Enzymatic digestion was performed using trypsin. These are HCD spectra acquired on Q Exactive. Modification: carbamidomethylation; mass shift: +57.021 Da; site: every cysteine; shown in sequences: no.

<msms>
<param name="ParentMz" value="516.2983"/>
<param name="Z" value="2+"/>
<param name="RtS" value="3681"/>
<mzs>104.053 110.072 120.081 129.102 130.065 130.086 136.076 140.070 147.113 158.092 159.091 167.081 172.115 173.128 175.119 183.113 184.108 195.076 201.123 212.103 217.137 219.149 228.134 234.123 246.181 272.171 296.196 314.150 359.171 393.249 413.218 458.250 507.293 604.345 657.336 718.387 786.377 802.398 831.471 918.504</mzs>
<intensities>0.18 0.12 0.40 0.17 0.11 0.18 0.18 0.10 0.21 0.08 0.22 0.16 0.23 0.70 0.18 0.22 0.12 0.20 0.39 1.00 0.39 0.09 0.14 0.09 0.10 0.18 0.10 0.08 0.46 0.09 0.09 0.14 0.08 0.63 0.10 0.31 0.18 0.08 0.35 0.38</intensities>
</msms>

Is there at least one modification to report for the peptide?
No, none.

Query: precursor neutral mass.
That works out to 1030.582 Da: (m/z − 1.00728) × 2.

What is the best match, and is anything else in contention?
{"ISLNPNFVK": "99%"}

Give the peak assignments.
120.081 Imm-F; 129.102 y1-18; 130.086 y1-17; 147.113 y1; 173.128 a2; 183.113 b2-18; 184.108 internal NP-28; 201.123 b2; 212.103 internal NP; 228.134 internal LN; 246.181 y2; 296.196 b3-18; 359.171 internal PNF; 393.249 y3; 507.293 y4; 604.345 y5; 718.387 y6; 831.471 y7; 918.504 y8

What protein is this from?
Glyceraldehyde-3-phosphate dehydrogenase (G3PD, P48812), residues 306 to 314 (shared; other genes: 1).

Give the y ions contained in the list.
y1, y2, y3, y4, y5, y6, y7 and y8.

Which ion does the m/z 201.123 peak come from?
The ion b2 accounts for m/z 201.123: the first 2 residues (IS), charge 1+.